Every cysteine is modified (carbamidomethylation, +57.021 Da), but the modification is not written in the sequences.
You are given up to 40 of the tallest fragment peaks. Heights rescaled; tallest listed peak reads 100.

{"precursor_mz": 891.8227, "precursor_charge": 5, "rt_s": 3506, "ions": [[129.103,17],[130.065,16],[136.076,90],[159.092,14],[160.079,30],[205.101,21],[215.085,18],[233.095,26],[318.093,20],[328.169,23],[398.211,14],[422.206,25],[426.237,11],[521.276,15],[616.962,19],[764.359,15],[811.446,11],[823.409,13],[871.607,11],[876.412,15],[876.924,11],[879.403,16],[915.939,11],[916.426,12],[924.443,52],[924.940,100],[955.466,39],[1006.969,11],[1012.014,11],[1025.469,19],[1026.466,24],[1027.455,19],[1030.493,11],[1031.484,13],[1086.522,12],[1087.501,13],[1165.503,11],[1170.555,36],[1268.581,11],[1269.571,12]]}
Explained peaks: none
Likeliest peptide: none found
Measured neutral mass: 4454.077 Da

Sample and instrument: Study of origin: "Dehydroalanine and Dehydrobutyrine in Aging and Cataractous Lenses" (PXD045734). This sample is of Homo sapiens origin. Digestion protease: trypsin. Acquired on Q Exactive with HCD.